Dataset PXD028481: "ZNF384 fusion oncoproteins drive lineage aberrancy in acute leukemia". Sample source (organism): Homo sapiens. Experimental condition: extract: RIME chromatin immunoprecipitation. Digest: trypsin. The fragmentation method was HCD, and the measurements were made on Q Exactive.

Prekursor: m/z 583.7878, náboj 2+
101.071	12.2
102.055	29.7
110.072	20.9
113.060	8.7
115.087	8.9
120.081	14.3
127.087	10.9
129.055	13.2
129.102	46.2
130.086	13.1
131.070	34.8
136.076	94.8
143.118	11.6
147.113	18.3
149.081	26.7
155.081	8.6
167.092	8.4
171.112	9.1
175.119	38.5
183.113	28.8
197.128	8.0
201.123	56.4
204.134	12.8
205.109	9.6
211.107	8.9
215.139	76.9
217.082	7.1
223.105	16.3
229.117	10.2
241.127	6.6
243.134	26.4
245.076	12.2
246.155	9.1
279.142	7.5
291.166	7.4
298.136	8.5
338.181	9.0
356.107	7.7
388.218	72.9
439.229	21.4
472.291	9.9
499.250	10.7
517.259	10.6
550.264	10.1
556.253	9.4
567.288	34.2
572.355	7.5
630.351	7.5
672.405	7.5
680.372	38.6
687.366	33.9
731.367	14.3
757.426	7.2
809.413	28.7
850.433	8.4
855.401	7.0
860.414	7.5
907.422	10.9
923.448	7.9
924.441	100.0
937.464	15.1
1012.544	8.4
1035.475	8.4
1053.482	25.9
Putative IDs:
1) EVSYGLEPSGK as its M+1 isotope - high
Elemental formula: C51H80N12O19; Monoisotopic mass: 1164.5663 Da; Share of listed intensity explained: 36%; Bond coverage: 9 of 10; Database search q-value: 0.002; Neutral mass: 1165.561 Da (M+1 peak); Residues whose order the peaks leave open: E1-V2
Interpreted peaks: a1 102.06, y1-H2O 129.10, y1-NH3 130.09, immonium Y 136.08, y1 147.11, a2 201.12, y2 204.13, b2-H2O 211.11, b2 229.12, y3 291.17, b3-H2O 298.14, y4 388.22, y5-H2O 499.25, y5 517.26, y6 630.35, y7 687.37, y8 850.43, y9 937.46